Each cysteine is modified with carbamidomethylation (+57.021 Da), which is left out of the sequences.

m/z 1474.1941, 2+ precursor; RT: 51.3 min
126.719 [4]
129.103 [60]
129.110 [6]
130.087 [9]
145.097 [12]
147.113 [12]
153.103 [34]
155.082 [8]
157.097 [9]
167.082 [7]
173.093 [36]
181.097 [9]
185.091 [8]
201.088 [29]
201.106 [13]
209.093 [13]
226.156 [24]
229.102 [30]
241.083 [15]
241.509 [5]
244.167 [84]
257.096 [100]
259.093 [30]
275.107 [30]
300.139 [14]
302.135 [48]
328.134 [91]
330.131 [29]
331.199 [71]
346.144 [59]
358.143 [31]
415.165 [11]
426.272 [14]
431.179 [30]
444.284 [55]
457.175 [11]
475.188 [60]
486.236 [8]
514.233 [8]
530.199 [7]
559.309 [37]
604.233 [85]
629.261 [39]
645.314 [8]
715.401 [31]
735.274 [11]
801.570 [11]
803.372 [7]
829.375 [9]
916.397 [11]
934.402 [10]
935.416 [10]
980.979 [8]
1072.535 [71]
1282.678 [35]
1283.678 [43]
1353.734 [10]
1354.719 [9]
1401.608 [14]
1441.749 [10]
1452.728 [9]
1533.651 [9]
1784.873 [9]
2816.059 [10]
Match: (ac)-MTAEEMKATESGAQSAPLPMEGVDISPK - very strong
Theoretical neutral mass: 2946.3661 Da
Share of listed intensity explained: 86%
Taxon: Homo sapiens
Measured neutral mass: 2946.374 Da
Residues whose order the peaks leave open: M1-T2, K7-A8, T9-A16, P17-L18, P19-E21, G22-V23
Assigned peaks:
* 129.103 = y1-H2O
* 130.087 = y1-NH3
* 145.097 = int TA-CO
* 147.113 = y1
* 155.082 = int TA-H2O
* 157.097 = int GV
* 167.082 = int SP-H2O
* 173.093 = int TA
* 185.091 = int SP
* 201.088 = int AE
* 201.106 = int PM-CO
* 226.156 = y2-H2O
* 229.102 = int PM
* 241.083 = int EE-H2O
* 244.167 = y2
* 257.096 = b2-H2O
* 259.093 = int EE
* 275.107 = b2
* 302.135 = int TAE
* 328.134 = b3-H2O
* 330.131 = int AEE
* 331.199 = y3
* 346.144 = b3
* 358.143 = int PME
* 415.165 = int PMEG
* 426.272 = y4-H2O
* 431.179 = int TAEE
* 444.284 = y4
* 457.175 = b4-H2O
* 475.188 = b4
* 514.233 = int PMEGV
* 559.309 = y5
* 604.233 = b5
* 629.261 = int PMEGVD
* 715.401 = y7
* 735.274 = b6
* 916.397 = b8-H2O
* 934.402 = b8
* 1072.535 = y10
* 1282.678 = y12
* 1283.678 = y12 13C

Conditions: This one is from Homo sapiens. Enzymatic digestion was performed using trypsin. Spectra were acquired by HCD fragmentation.